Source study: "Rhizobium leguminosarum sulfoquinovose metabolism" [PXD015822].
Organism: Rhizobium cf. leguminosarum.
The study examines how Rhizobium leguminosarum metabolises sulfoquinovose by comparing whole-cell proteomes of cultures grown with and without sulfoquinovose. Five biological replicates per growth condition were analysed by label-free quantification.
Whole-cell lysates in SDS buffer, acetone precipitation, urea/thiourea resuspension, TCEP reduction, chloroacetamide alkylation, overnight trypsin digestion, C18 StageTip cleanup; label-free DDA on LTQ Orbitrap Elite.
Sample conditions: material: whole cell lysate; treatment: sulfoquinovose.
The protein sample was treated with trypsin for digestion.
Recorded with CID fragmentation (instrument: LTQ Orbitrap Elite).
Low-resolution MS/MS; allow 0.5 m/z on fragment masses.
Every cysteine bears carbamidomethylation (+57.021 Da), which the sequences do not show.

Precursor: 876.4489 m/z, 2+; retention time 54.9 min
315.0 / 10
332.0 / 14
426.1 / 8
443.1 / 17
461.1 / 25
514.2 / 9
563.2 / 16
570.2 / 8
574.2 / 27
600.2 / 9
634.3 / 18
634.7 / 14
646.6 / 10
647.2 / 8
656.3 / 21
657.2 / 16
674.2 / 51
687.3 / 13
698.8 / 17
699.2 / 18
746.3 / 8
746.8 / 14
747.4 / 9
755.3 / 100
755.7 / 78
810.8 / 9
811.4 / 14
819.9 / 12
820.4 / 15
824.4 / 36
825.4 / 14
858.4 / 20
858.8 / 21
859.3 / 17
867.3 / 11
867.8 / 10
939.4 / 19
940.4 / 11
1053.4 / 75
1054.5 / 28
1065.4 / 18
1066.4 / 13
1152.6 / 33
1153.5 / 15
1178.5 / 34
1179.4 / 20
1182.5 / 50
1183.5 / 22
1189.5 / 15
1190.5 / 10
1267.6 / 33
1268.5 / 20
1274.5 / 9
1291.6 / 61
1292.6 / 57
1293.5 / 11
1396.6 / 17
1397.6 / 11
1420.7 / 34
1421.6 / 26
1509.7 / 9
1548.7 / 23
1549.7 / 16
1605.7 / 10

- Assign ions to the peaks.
  y13++ at 755.3; y9 at 1053.4; b11 at 1291.6; b11 M+1 at 1292.6; y7 at 824.4; b12 at 1420.7; b10 at 1178.5; y11 at 1267.6; y10 at 1152.6; y9 M+1 at 1054.5; y5 at 574.2; b12 M+1 at 1421.6; y4 at 461.1; b13 at 1548.7; y11 M+1 at 1268.5; b10 M+1 at 1179.4; y8 at 939.4; b6 at 699.2; y11++ at 634.3; b9 at 1065.4; y4-H2O at 443.1; y12 at 1396.6; y12++ at 698.8; b13 M+1 at 1549.7; y10 M+1 at 1153.5; y7 M+1 at 825.4; y3 at 332.0; y6 at 687.3; b9 M+1 at 1066.4; y14++ at 819.9; prec-H2O++ at 867.3; y12 M+1 at 1397.6; y8 M+1 at 940.4; b14 at 1605.7; y3-NH3 at 315.0; b5 at 600.2; b11-NH3 at 1274.5; y13 at 1509.7; y13-H2O++ at 746.3

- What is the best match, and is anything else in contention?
  IELEDVNDHLIEQGK
Assignment confidence: fairly high, 90%
Close rivals: none

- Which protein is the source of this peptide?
  DNA-directed RNA polymerase subunit beta' (rpoC, A0A179BYT6, Rhizobium leguminosarum), residues 1278 to 1292 (other genes whose proteins hold it: 1).

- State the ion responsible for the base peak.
  At m/z 755.3 the ion is y13++, which denotes the last 13 residues (LEDVNDHLIEQGK), charge 2+.

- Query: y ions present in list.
  y3, y4, y5, y6, y7, y8, y9, y10, y11, y12, y13 and y14.

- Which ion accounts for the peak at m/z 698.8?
  The m/z 698.8 peak is y12++, meaning the last 12 residues (EDVNDHLIEQGK), charge 2+.